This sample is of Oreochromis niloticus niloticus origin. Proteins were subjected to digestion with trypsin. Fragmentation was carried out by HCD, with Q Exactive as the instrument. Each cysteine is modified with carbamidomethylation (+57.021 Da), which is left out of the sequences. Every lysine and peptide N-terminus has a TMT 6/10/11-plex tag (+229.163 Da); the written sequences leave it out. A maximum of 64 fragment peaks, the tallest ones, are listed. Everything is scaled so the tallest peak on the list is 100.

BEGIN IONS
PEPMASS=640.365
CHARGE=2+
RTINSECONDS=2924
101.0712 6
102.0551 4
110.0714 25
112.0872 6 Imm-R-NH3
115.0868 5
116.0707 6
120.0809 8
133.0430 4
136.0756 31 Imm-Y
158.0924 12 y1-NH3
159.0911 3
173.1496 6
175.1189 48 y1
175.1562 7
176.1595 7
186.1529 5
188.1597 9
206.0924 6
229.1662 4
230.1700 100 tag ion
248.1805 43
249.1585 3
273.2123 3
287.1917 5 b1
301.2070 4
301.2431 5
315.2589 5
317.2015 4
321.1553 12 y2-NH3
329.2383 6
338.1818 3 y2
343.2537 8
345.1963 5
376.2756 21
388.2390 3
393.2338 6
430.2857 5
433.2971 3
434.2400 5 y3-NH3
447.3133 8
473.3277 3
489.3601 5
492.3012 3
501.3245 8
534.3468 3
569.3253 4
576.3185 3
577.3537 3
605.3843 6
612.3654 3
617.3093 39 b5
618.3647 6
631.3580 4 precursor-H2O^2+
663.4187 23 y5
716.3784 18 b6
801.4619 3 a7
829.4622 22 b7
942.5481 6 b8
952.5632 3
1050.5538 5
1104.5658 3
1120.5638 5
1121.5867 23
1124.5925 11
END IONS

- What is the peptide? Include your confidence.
  1. GGTGDVLLYR [0.99]

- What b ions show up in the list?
  b1, b5, b6, b7 and b8.

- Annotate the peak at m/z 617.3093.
  m/z 617.3093 represents b5, namely the first 5 residues (GGTGD), charge 1+.

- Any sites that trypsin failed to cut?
  No site was missed.

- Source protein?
  Cytochrome c oxidase subunit 7A1, mitochondrial (A0A669BHA3), residues 53 to 62; the same sequence is also encoded elsewhere (other genes: 5).